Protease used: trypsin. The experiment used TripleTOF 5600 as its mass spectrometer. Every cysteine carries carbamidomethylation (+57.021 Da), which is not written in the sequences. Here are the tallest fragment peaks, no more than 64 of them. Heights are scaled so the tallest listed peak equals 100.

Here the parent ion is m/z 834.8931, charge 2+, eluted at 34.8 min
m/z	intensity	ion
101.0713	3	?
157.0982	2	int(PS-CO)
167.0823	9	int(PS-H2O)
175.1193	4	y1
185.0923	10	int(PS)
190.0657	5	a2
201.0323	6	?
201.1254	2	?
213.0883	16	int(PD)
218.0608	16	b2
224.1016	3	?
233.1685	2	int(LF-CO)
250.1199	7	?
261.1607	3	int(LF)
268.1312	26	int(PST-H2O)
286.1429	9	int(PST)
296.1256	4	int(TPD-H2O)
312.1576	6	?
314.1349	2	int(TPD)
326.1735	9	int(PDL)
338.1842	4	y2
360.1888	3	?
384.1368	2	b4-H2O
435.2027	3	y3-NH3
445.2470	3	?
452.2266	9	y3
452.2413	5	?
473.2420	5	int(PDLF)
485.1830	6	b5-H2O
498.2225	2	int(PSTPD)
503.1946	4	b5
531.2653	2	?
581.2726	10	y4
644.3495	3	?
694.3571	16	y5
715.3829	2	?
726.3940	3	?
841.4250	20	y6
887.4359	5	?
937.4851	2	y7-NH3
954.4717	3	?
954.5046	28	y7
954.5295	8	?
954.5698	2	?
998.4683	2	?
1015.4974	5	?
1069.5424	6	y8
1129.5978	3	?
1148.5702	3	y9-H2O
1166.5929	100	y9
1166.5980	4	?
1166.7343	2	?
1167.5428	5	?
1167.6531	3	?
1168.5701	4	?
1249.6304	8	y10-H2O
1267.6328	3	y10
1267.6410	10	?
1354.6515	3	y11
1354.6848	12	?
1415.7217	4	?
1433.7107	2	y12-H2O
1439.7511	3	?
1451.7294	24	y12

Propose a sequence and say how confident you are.
1) GCPSTPDLFLENYR: 99%

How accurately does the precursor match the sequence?
Against the calculated m/z of 834.8880, the error is +6.2 ppm.

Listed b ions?
b2 and b5.